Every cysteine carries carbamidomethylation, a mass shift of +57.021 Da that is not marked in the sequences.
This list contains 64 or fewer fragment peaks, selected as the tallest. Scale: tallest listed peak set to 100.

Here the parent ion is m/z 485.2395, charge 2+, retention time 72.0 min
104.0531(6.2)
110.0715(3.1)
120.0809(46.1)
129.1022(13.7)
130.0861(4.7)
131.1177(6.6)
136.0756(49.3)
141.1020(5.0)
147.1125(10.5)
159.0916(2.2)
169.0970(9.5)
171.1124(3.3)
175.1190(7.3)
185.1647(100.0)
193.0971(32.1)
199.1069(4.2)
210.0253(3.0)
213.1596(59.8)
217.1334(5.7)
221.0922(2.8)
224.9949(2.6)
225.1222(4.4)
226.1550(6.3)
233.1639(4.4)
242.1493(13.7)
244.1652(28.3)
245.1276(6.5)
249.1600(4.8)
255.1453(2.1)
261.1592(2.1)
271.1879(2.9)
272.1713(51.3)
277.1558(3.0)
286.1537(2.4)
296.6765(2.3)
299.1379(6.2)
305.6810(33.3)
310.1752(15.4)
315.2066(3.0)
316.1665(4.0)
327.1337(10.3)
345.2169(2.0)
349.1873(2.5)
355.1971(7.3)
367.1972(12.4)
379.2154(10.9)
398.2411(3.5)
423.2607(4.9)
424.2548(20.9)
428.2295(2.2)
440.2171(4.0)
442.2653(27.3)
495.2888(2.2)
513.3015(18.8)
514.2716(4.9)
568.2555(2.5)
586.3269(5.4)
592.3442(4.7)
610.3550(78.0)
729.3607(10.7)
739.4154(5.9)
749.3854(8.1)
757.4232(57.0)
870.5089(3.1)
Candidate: GYYYIYK
P(correct): 99%
Formula: C50H64N8O12
Precursor error: +0.1 ppm
Share of listed intensity explained: 17%
Cleavages seen: 5 of 6
Protein's organism: Mus musculus
Order not shown by the fragments: G1-Y2
Fragment ions: {"immonium Y": 136.0756, "a(2)": 193.0971, "y(2)": 310.1752, "y(1)-H2O": 129.1022, "y(1)": 147.1125, "y(5)": 749.3854, "y(4)": 586.3269, "y(3)": 423.2607, "y(1)-NH3": 130.0861, "b(2)": 221.0922}

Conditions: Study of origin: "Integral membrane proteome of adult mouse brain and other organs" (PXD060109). Taxonomy: Mus musculus. Sample details: genotype: wild type; material: skeletal muscle; extract: integral membrane fraction (carbonate-extracted); time: adult. The digesting enzyme was trypsin.